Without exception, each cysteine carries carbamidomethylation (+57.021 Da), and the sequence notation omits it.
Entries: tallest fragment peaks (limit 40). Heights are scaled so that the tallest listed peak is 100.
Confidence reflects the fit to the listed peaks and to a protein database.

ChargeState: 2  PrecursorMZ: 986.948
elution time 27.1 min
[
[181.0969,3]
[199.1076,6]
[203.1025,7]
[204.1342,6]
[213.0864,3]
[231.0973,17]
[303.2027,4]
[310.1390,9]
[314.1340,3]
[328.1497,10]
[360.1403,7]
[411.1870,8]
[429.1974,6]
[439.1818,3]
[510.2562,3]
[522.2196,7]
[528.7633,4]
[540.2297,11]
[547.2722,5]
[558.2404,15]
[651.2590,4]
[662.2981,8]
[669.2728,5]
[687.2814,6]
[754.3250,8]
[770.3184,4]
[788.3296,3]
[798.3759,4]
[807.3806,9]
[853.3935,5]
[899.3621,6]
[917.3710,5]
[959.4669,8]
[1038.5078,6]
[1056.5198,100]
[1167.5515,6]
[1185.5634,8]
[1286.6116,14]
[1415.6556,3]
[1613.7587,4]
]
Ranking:
  TEEPTETEPPTVDEDVGK, firm, 99%
Modifications: none; Elemental formula: C82H129N19O37; Matched intensity: 90%; Bond coverage: 11 of 17; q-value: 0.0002; Organism: Stylophora pistillata; Measured neutral mass: 1971.881 Da
Peak labels: 1056.5198 y10, 231.0973 b2, 558.2404 b5, 1286.6116 y12, 540.2297 b5-H2O, 328.1497 internal-EPT, 807.3806 y15^2+, 310.1390 internal-EPT-H2O, 662.2981 y6, 1185.5634 y11, 959.4669 y9, 360.1403 b3, 203.1025 a2, 204.1342 y2, 1038.5078 y10-H2O, 429.1974 internal-PTET, 1167.5515 y11-H2O, 687.2814 b6, 899.3621 b8-H2O, 199.1076 internal-PT, 917.3710 b8, 669.2728 b6-H2O, 547.2722 y5, 1613.7587 y15, 528.7633 y10^2+, 303.2027 y3, 770.3184 b7-H2O, 798.3759 y15-H2O^2+, 1415.6556 y13, 788.3296 b7, 181.0969 internal-PT-H2O, 510.2562 internal-PPTVD, 213.0864 b2-H2O, 439.1818 b4-H2O

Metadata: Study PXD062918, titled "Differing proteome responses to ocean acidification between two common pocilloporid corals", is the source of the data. The sample was prepared from Stylophora pistillata. Recorded for this sample: material: whole body tissue; treatment: seawater pCO2 ~940 ppm; time: 62 days; medium: seawater at 28 C; method: Q Exactive HF, label-free. Enzyme: trypsin. Fragmentation type: HCD.